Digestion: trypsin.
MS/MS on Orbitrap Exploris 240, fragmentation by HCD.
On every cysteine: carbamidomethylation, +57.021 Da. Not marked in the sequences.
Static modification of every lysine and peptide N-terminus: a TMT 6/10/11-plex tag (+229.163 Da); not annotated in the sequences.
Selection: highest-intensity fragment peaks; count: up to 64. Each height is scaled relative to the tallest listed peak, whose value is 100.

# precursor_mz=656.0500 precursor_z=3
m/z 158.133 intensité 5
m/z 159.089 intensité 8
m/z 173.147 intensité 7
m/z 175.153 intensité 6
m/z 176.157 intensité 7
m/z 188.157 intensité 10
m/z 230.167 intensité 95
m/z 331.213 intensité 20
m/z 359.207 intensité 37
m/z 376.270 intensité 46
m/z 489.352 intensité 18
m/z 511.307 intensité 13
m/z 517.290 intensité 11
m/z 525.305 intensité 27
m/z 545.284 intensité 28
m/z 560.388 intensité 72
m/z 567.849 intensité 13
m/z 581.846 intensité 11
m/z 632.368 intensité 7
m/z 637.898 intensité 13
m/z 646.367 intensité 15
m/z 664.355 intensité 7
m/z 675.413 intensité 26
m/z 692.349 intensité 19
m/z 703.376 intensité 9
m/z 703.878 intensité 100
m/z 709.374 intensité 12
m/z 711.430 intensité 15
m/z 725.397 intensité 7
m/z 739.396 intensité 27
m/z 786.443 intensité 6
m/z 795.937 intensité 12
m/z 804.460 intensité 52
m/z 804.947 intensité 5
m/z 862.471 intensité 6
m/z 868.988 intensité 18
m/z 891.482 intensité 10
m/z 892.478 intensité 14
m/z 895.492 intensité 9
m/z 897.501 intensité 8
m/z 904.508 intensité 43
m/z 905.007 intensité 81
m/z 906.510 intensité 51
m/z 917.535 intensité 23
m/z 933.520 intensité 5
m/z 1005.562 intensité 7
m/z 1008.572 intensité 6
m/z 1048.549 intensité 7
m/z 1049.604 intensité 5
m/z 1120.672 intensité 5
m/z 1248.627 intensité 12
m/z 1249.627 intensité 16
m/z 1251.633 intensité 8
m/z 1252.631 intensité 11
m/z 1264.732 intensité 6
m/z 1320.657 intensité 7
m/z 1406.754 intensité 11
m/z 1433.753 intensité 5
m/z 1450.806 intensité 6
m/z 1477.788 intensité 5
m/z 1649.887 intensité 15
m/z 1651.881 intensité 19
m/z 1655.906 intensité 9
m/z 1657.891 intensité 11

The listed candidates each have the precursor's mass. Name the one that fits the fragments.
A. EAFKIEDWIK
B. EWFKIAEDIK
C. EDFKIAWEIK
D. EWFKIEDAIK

D fits best. The matched b and y ions number 7 for A, 15 for B, 7 for C and 20 for D.

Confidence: almost certain
Marked peaks: 159.09 [imm. W], 230.17 [tag ion], 331.21 [a1], 359.21 [b1], 376.27 [y1], 489.35 [y2], 517.29 [a2], 525.31 [b4²⁺], 545.28 [b2], 560.39 [y3], 581.85 [b5²⁺], 637.90 [y7²⁺], 646.37 [b6²⁺], 664.36 [a3], 675.41 [y4], 692.35 [b3], 703.88 [b7²⁺], 711.43 [y8²⁺], 739.40 [b8²⁺], 786.44 [y5-H2O], 795.94 [b9²⁺], 804.46 [y5], 917.54 [y6], 1049.60 [b4], 1406.75 [b7], 1477.79 [b8]